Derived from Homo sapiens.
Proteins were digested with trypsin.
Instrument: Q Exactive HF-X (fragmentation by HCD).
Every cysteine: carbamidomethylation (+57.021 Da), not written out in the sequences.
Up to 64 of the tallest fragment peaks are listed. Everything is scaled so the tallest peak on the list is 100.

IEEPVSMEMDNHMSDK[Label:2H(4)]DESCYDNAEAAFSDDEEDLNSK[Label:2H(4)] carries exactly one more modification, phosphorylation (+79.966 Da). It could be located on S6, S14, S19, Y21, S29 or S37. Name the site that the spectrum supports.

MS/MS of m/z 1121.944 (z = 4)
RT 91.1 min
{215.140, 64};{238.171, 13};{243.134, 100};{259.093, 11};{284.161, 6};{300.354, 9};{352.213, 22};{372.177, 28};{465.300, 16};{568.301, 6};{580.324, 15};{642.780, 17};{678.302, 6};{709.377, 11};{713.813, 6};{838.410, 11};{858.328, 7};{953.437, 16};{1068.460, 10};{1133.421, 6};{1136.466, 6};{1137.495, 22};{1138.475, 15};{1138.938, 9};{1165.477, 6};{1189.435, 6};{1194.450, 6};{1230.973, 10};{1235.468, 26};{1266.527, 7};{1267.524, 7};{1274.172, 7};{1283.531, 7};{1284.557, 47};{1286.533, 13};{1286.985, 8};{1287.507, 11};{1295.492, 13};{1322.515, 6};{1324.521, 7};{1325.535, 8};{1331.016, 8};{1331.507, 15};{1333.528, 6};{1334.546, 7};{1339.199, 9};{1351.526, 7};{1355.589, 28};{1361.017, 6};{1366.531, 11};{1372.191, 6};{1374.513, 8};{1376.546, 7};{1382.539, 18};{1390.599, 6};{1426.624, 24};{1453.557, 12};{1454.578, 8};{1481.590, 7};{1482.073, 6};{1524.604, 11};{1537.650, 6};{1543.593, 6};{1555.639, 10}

The modified residue is S29: IEEPVSMEMDNHMSDK[Label:2H(4)]DESCYDNAEAAFS[Phospho]DDEEDLNSK[Label:2H(4)]. Supporting ion data: y10 at 1235.468, y11 at 1382.539 and y12 at 1453.557. Fit: S29, not Y21. The ions y3 at 352.213, y4 at 465.300 and y8 at 953.437 fit S29 and not S37. The evidence from y10 at 1235.468, y11 at 1382.539 and y12 at 1453.557 fits S29 and not S19.

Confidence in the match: confident, 99%
Explained peaks: 215.140 [a2]; 238.171 [y2]; 243.134 [b2]; 259.093 [internal EE]; 284.161 [internal PVS]; 352.213 [y3]; 372.177 [b3]; 465.300 [y4]; 568.301 [b5]; 580.324 [y5]; 642.780 [y11-98^2]; 678.302 [y12-98^2]; 709.377 [y6]; 713.813 [y13-98^2]; 838.410 [y7]; 953.437 [y8]; 1068.460 [y9]; 1137.495 [y10-98]; 1138.938 [y19^2]; 1235.468 [y10]; 1266.527 [b21^2]; 1284.557 [y11-98]; 1295.492 [y22-18^2]; 1355.589 [y12-98]; 1382.539 [y11]; 1426.624 [y13-98]; 1453.557 [y12]; 1524.604 [y13]; 1543.593 [b13]; 1555.639 [y14-98]